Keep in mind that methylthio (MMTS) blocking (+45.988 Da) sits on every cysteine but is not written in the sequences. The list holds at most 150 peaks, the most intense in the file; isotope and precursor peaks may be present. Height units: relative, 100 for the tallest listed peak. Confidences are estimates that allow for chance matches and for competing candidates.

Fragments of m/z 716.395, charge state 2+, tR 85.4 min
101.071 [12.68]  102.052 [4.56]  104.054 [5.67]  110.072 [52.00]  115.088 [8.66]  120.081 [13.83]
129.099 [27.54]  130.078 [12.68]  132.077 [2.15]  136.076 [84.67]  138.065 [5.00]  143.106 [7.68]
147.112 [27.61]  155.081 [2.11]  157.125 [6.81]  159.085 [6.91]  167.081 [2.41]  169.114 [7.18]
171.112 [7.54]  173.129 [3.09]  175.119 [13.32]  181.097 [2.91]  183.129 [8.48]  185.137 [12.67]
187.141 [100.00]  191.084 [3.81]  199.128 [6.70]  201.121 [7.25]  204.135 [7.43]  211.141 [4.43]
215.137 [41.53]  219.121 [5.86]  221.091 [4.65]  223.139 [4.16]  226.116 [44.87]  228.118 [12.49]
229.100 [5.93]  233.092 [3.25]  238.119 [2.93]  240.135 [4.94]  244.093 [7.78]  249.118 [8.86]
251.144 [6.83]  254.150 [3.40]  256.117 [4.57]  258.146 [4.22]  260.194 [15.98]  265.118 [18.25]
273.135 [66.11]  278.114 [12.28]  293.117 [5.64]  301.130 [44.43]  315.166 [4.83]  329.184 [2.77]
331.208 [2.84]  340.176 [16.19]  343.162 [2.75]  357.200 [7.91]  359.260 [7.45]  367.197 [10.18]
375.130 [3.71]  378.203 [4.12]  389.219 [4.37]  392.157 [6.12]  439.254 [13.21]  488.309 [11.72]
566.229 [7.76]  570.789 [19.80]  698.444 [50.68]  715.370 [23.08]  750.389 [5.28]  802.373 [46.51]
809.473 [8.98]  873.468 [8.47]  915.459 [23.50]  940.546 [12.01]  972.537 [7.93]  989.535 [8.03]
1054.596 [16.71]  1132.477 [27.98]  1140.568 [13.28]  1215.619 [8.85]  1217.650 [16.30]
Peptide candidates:
1. TLYNNQPIEVLK: very strong
Modified residues: none | Molecular formula: C65H106N16O20 | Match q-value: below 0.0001 | Protein's organism: Gallus gallus | Observed mass: 1430.775 Da
Fragment matches:
187.141,a2
136.076,Imm-Y
698.444,y6
215.137,b2
147.112,y1
1054.596,y9
1217.650,y10
260.194,y2
439.254,internal PIEV
101.071,Imm-Q
940.546,y8
488.309,y4
809.473,y7-17
359.260,y3
392.157,internal YNN
378.203,b3

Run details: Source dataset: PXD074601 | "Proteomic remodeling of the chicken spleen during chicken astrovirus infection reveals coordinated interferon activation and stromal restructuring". In terms of species, the sample is from Gallus gallus. The study asks how chicken astrovirus infection, linked to white chick syndrome, changes the spleen proteome. Twenty-one-day-old specific-pathogen-free White Leghorn chickens were orally infected with the virus or given PBS, and spleens taken 4 days later were compared by label-free quantitative proteomics and integrated with earlier RNA-seq data. Recorded for this sample: strain: specific-pathogen-free White Leghorn; material: spleen; time: 4 days post-infection. The proteins were cleaved with trypsin. Tandem mass spectra were obtained on Q Exactive.